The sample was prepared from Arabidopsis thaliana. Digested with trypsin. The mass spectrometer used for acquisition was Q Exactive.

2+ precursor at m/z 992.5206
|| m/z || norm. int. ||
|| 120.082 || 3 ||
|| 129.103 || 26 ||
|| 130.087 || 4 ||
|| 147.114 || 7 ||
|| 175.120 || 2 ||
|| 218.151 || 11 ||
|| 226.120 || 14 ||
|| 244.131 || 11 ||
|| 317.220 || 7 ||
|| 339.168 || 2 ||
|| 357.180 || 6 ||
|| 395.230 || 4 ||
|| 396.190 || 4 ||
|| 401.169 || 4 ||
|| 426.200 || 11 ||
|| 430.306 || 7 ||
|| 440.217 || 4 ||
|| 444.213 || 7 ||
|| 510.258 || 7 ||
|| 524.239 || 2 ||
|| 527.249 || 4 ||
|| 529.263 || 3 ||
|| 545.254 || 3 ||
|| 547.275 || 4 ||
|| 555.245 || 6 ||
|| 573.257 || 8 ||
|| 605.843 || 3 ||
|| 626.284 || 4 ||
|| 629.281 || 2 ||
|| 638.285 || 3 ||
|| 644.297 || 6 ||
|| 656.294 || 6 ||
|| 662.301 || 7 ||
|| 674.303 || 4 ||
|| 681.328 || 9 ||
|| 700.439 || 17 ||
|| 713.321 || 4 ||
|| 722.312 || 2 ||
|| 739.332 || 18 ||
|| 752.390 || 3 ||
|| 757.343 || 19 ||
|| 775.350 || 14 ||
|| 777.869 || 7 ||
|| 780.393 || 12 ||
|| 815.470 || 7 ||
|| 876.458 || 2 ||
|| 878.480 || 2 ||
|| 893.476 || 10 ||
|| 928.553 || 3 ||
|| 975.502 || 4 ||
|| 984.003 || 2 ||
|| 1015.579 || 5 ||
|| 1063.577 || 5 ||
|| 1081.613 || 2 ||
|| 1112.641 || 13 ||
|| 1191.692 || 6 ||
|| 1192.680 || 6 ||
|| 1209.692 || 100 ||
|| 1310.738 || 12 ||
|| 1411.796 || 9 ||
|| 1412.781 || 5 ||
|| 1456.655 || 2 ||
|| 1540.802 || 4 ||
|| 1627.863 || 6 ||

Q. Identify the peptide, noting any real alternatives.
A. {"(ac)-ADKSETTPPSIDGNVLVAK": "99%"}

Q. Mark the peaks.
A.
* 129.103 = y1-18
* 130.087 = y1-17
* 147.114 = y1
* 218.151 = y2
* 244.131 = DK internal
* 317.220 = y3
* 339.168 = b3-18
* 357.180 = b3
* 395.230 = PPSI internal
* 426.200 = b4-18
* 430.306 = y4
* 444.213 = b4
* 510.258 = PPSID internal
* 555.245 = b5-18
* 573.257 = b5
* 656.294 = b6-18
* 662.301 = b13-18^2
* 674.303 = b6
* 700.439 = y7
* 757.343 = b7-18
* 775.350 = b7
* 777.869 = b15^2
* 815.470 = y8
* 878.480 = y17^2
* 928.553 = y9
* 984.003 = prec-17^2
* 1015.579 = y10
* 1112.641 = y11
* 1191.692 = y12-18
* 1192.680 = y12-17
* 1209.692 = y12
* 1310.738 = y13
* 1411.796 = y14
* 1627.863 = y16

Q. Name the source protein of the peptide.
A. 2-hydroxyacyl-CoA lyase (HACL, Q9LF46), residues 2 to 20 (not unique: other genes encoding it, 2).

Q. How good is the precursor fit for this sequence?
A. Compared with the calculated m/z (992.5153), the error amounts to +5.3 ppm.

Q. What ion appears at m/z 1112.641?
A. The peak at m/z 1112.641 is y11: the last 11 residues (PSIDGNVLVAK), charge 1+.

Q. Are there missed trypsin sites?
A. 1 found, after K3.